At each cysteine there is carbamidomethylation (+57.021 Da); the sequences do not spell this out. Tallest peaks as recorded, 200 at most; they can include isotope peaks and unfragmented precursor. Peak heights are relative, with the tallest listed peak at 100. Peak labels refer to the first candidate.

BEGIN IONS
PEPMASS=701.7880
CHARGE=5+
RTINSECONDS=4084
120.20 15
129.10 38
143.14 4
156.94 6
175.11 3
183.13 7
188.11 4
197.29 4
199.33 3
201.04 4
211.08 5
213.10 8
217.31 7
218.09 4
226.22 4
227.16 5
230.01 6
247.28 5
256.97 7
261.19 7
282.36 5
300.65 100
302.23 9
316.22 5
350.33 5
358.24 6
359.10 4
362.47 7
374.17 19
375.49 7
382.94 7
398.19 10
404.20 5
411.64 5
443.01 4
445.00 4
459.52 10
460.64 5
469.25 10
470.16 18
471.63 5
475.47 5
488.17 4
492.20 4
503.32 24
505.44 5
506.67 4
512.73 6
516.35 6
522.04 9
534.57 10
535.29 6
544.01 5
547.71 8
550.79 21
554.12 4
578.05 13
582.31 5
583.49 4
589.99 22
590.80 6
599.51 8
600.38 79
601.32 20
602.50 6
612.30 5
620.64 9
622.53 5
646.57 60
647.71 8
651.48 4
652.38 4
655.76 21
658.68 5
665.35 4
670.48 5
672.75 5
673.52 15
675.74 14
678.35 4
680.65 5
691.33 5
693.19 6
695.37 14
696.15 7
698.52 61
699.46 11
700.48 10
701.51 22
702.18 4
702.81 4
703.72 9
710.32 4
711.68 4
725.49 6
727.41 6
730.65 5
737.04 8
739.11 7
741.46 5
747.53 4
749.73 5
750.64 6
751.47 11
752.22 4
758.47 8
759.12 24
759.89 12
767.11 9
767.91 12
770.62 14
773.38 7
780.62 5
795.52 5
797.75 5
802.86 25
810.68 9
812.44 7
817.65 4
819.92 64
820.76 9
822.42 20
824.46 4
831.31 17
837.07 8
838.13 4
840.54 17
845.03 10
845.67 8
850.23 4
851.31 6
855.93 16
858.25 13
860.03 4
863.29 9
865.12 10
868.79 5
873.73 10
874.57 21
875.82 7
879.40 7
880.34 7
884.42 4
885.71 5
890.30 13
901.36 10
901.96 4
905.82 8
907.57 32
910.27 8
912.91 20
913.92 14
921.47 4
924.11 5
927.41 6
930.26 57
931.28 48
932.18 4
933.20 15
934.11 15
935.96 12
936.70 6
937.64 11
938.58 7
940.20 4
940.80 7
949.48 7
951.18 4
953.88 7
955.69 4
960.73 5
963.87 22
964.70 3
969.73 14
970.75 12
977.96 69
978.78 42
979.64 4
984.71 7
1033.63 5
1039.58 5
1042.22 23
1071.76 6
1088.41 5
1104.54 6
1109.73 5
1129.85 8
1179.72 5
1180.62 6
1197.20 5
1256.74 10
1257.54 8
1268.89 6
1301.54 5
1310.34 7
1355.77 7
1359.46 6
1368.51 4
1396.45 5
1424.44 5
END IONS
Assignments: 300.65 -> y6++, 600.38 -> y6, 977.96 -> y20++, 819.92 -> y24+++, 698.52 -> p-H2O^5, 646.57 -> y20-H2O+++ or b12-H2O++, 503.32 -> y5, 1042.22 -> y21++, 655.76 -> b12++, 601.32 -> y6 isotope, 822.42 -> b8-NH3, 374.17 -> y4, 120.20 -> imm F, 695.37 -> y21+++, 770.62 -> y8 or y23+++, 751.47 -> b7-NH3, 837.07 -> y17++, 175.11 -> y1
Potential peptides:
1. QGLSRPEAPLFLIKPANTFRPSGASVAVPEAAGR - 0.90
Modified residues: none | Formula: C157H254N46O45 | Theoretical neutral mass: 3503.9001 Da | Cleavages seen: 9 of 33 | Protein match: Fumarylacetoacetate (FAA) hydrolase family (TK0001_3782, A0A2N9ASP0) | Location: 71-104 | Taxon: Methylorubrum extorquens | Neutral mass: 3503.904 Da | Order not shown by the fragments: Q1-L10, F11-L12, P15-N17, T18-V28, A31-G33

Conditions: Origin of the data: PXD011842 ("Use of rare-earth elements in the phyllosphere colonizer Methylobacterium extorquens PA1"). Origin (species): Methylorubrum extorquens PA1. Experimental condition: strain: PA1; material: bacterial cells. Proteolysis: trypsin. The instrument was Orbitrap Fusion, and the fragmentation method was HCD. Fragment tolerance: 0.5 m/z.